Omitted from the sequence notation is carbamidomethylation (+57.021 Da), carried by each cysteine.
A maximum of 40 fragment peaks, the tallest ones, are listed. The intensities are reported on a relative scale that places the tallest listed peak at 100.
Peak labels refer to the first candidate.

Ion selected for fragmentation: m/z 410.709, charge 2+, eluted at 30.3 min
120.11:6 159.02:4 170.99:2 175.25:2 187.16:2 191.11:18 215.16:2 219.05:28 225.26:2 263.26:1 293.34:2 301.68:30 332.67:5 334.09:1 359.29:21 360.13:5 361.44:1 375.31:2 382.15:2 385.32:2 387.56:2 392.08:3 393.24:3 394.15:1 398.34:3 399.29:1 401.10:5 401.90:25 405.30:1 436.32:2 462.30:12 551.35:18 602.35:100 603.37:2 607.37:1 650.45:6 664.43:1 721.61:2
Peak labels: 359.29 y3 +SPR, 602.35 y5 +SR, 301.68 y5^2, 219.05 b2 +M(+15.99)A, 462.30 b4 +SR, 120.11 a1, 191.11 a2, 401.90 parent-H2O^2, 360.13 y3+i, 603.37 y5+i
Possible identities:
1. M(+15.99)ASRSPR | moderate, 65%
2. none of these | very weak, 35%
Observed mass: 819.403 Da

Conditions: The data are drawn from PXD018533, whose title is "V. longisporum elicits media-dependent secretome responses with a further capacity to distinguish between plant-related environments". Source species: Verticillium longisporum. The sample: strain: Vl43; material: culture supernatant (exoproteome); medium: simulated xylem medium; time: 4 days in test medium after 4 days pre-culture. The protease used was trypsin. Acquisition details: instrument LTQ Orbitrap Velos, fragmentation CID. Low-resolution MS/MS; allow 0.5 m/z on fragment masses.